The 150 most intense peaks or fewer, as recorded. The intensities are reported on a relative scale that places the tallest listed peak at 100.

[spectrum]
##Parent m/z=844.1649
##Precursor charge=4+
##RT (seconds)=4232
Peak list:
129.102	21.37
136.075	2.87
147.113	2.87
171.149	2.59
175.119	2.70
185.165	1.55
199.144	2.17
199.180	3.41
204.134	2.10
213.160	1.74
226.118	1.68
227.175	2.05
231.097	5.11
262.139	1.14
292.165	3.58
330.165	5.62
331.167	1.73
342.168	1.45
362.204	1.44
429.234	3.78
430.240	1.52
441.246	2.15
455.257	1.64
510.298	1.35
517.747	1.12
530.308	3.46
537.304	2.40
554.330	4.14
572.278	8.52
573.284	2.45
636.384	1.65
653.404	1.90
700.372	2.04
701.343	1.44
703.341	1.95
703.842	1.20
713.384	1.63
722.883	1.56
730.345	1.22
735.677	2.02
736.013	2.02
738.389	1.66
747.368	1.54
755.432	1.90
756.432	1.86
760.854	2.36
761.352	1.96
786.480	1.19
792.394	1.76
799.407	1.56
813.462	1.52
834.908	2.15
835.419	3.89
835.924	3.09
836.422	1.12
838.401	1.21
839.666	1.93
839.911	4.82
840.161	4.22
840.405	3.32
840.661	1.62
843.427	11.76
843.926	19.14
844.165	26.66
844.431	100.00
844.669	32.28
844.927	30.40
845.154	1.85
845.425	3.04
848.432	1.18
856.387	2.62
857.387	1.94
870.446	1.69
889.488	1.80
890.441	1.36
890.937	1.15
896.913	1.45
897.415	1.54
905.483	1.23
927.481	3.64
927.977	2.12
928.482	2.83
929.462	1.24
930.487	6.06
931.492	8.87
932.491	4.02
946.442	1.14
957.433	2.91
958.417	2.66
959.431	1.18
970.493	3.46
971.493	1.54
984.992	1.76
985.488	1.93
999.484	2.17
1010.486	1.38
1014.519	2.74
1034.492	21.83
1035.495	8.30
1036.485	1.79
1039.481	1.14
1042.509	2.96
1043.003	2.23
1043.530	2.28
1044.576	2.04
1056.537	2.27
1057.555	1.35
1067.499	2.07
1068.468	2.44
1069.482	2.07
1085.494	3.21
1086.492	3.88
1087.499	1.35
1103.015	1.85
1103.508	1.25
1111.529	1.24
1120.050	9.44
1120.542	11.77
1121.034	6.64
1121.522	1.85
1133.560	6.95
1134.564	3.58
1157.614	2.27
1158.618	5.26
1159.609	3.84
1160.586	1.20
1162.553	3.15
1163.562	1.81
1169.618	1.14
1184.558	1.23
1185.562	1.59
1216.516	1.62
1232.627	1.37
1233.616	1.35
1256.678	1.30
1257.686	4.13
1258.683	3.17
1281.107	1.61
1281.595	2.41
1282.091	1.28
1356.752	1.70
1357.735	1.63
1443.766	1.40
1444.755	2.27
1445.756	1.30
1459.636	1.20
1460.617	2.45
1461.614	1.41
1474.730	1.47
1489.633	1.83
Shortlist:
- RLPYPQDEYKDN(deam)GTNVQNALQDLKPANDR	99%
PTMs: deamidation on N12
Precursor error: -0.9 ppm
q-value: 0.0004
Explained peaks:
immonium Y 136.075
y1 175.119
b4 530.308
y5 572.278
y5 isotope 573.284
y6 700.372
b11 2+ 703.341
b11 2+ isotope 703.842
b19 3+ 735.677
b19 3+ isotope 736.013
b6-NH3 738.389
b6 755.432
b6 isotope 756.432
b12 2+ 760.854
internal PQDEYK 761.352
y21 3+ 792.394
y7 813.462
y22 3+ 835.419
prec-H2O 4+ 839.666
prec-NH3 4+ 839.911
prec-NH3 4+ isotope 840.161
prec-NH3 4+ 2nd isotope 840.405
prec-NH3 4+ 3rd isotope 840.661
prec 4+ 844.165
y15 2+ 848.432
b7 870.446
y16-NH3 2+ 890.441
y16-NH3 2+ isotope 890.937
b15 2+ 896.913
b15 2+ isotope 897.415
y17 2+ 927.481
y17 2+ isotope 927.977
y17 2+ 2nd isotope 928.482
b16 2+ 946.442
a8 971.493
y18 2+ 984.992
y18 2+ isotope 985.488
b8 999.484
b17 2+ 1010.486
y19 2+ 1042.509
y19 2+ isotope 1043.003
y9 1056.537
b18 2+ 1067.499
b19 2+ 1103.015
b19 2+ isotope 1103.508
a9 1134.564
b9 1162.553
b9 isotope 1163.562
y10 1169.618
b22 2+ 1281.107

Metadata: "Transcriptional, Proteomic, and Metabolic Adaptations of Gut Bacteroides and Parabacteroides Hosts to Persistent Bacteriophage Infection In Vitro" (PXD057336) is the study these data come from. Pellets and lyophilized supernatants were lysed in SDS/TEAB, reduced with DTT, alkylated with IAA and trypsin-digested on S-Trap columns. 1D nanoLC-MS/MS ran on a 75 cm C18 column with a 140 min gradient on an Orbitrap Exploris 480, top-15 DDA. Peptides were generated by digestion with trypsin. Spectra were recorded on Orbitrap Exploris 480 using HCD fragmentation.